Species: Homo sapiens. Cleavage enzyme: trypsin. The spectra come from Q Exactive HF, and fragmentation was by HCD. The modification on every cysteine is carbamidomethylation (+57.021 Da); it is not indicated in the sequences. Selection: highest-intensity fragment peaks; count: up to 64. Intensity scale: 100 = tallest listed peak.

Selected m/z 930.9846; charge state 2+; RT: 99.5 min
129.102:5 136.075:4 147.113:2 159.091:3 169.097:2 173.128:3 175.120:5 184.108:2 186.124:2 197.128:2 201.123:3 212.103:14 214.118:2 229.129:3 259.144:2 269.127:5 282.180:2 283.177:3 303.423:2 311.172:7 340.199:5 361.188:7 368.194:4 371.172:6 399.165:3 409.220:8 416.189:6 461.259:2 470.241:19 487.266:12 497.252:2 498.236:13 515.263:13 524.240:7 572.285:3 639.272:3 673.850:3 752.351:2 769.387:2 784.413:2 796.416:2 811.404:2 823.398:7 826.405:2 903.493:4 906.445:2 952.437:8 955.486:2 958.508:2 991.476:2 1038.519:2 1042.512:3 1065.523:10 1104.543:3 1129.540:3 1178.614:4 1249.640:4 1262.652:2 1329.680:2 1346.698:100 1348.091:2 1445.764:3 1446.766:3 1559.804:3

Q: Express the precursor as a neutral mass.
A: Neutral mass = 2 × (m/z − 1.00728) = 1859.955 Da.

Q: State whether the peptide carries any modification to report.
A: No.

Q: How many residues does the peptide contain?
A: Its length is 17 residues.

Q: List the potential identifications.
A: FGPNVPALLEAIDDAYR
ID confidence: high, 99%

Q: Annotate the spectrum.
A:
175.12 y1
409.22 y3
524.24 y4
639.27 y5
752.35 y6
823.40 y7
952.44 y8
1065.52 y9
1178.61 y10
1249.64 y11
1346.70 y12
673.85 y12++
1445.76 y13
1559.80 y14
416.19 b4
515.26 b5
1329.68 y12-NH3
399.17 b4-NH3
497.25 b5-H2O
498.24 b5-NH3
487.27 a5
169.10 internal PA
184.11 internal PN-CO
186.12 internal NV-CO
197.13 internal VP
212.10 internal PN
214.12 internal NV
269.13 internal GPN
282.18 internal PAL
311.17 internal PNV
368.19 internal GPNV
136.08 imm(Y)
1446.77 y13 iso1

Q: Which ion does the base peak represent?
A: m/z: 1346.698 | Ion: y12 | Description: the last 12 residues (PALLEAIDDAYR), charge 1+